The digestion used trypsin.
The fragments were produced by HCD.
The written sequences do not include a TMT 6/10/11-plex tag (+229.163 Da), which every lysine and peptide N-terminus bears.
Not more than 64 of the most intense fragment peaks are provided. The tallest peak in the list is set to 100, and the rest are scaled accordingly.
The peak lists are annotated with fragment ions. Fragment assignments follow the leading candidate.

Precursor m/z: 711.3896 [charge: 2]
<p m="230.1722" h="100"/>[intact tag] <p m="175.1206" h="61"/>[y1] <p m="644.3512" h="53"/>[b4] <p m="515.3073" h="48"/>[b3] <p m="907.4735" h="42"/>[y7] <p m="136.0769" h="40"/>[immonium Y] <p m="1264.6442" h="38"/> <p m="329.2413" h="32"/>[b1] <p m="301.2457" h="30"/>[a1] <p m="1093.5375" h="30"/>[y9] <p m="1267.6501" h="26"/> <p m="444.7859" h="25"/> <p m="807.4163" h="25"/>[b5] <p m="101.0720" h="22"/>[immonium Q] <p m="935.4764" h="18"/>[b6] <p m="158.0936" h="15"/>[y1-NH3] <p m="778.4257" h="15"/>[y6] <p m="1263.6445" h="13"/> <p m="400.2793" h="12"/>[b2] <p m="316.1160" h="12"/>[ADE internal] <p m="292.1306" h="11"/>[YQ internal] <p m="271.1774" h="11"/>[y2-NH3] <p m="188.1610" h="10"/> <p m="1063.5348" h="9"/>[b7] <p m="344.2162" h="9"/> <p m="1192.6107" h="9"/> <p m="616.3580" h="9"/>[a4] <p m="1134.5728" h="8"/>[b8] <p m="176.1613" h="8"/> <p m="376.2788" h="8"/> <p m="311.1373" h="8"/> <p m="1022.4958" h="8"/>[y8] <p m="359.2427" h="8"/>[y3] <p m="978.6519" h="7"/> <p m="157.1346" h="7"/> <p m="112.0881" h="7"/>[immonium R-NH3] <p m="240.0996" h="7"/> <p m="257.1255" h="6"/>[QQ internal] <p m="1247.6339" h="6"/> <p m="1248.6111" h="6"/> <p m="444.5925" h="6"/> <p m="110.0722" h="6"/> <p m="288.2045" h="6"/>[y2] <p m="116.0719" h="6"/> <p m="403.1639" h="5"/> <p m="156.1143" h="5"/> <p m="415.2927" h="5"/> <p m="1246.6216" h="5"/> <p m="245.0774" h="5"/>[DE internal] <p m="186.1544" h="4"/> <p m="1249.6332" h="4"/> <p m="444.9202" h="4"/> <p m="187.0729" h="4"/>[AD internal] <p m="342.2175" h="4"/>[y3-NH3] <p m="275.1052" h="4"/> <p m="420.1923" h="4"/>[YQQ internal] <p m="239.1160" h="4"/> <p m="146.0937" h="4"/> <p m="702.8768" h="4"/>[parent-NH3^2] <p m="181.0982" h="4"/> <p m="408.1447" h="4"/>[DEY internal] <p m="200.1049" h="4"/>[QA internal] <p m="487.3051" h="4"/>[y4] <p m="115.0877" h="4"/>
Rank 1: VADEYQQALR, probability 0.99
Modifications: only the fixed ones
Monoisotopic mass: 1420.7513 Da
Bonds covered: 9 of 9
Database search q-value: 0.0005
Precursor neutral mass: 1420.765 Da
Order not shown by the fragments: none